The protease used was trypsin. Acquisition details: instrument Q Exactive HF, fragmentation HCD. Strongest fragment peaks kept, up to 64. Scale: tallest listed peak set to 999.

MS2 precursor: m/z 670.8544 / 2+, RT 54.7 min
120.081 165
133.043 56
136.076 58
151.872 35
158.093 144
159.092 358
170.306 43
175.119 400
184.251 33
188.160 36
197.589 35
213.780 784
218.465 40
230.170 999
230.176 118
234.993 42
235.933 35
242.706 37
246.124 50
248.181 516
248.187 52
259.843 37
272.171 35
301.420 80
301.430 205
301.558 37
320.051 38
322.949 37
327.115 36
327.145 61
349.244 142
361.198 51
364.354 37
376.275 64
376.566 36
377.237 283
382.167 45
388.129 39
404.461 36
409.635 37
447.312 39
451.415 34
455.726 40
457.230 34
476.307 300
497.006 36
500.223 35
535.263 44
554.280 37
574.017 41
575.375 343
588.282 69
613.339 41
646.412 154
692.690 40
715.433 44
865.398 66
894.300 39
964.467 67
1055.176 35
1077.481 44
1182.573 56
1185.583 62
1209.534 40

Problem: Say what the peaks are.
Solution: {"y1 +R": 175.119, "y2 +W": 361.198, "y4 +SS": 535.263, "y7 +VAC[Carbamidomethyl]": 865.398, "y8 +V": 964.467, "b1 +[TMT6plex]-F": 377.237, "b2 +V": 476.307, "b3 +V": 575.375, "b4 +A": 646.412, "y1-NH3": 158.093, "a1": 349.244, "imm. F": 120.081, "imm. C(cam)": 133.043, "imm. W": 159.092, "cleaved tag": 230.170}

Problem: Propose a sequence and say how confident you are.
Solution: [TMT6plex]-FVVAC[Carbamidomethyl]SSWR
Certainty: 99%